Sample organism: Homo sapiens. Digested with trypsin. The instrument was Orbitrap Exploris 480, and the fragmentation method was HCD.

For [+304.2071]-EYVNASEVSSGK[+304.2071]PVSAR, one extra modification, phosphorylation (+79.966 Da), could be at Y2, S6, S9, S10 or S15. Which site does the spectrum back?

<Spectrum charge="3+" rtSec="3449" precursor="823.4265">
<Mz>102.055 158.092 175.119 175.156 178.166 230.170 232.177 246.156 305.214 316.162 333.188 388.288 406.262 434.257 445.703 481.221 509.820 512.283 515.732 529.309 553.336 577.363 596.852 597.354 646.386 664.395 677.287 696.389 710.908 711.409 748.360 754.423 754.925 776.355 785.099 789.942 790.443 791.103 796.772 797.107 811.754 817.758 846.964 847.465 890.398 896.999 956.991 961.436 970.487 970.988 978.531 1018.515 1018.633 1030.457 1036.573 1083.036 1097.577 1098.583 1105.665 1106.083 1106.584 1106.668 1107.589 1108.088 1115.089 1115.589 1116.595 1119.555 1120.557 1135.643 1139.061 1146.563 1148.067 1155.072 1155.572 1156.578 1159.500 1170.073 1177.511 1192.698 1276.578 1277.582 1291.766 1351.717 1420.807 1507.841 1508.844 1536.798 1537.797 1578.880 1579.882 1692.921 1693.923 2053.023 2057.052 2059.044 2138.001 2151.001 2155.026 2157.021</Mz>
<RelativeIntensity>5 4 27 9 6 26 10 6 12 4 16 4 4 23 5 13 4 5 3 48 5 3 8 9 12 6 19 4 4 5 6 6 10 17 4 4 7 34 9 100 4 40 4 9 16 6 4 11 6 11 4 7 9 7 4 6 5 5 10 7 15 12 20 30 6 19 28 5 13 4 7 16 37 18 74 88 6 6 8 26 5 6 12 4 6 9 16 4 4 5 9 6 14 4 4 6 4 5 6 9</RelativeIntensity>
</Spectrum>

The modification is located at Y2, i.e. [+304.2071]-EY[+79.9663]VNASEVSSGK[+304.2071]PVSAR. A modification at Y2 accounts for b2 at 677.287, b3 at 776.355 and b4 at 890.398, whereas one at S6 does not. The assignment to Y2 agrees with b2 at 677.287, b3 at 776.355 and y9 at 1192.698, while the assignment to S9 does not. ion(s): b2 at 677.287, b3 at 776.355 and y9 at 1192.698 | fits: Y2 | does not fit: S10.

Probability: 0.99
Annotated peaks:
immonium E: 102.055
y1-NH3: 158.092
y1: 175.119
y2: 246.156
tag ion: 305.214
y3-NH3: 316.162
y3: 333.188
a1: 406.262
b1: 434.257
y7++: 509.820
y5-NH3: 512.283
y5: 529.309
y8++: 553.336
internal SGK[+304.2071]: 577.363
y9++: 596.852
y9++ isotope: 597.354
y10++: 646.386
internal SSGK[+304.2071]: 664.395
b2: 677.287
y11++: 710.908
y11++ isotope: 711.409
a3: 748.360
y12++: 754.423
b3: 776.355
y13++: 789.942
y13++ isotope: 790.443
precursor-NH3+++: 817.758
y14++: 846.964
y14++ isotope: 847.465
b4: 890.398
b5: 961.436
b12++: 970.487
b12++ isotope: 970.988
y7: 1018.633
b6-H2O: 1030.457
y8: 1105.665
y8 isotope: 1106.668
b16-NH3++: 1139.061
b7-H2O: 1159.500
b7: 1177.511
y9: 1192.698
b8: 1276.578
b8 isotope: 1277.582
y10: 1291.766
y11: 1420.807
y12: 1507.841
y12 isotope: 1508.844
y13: 1578.880
y14: 1692.921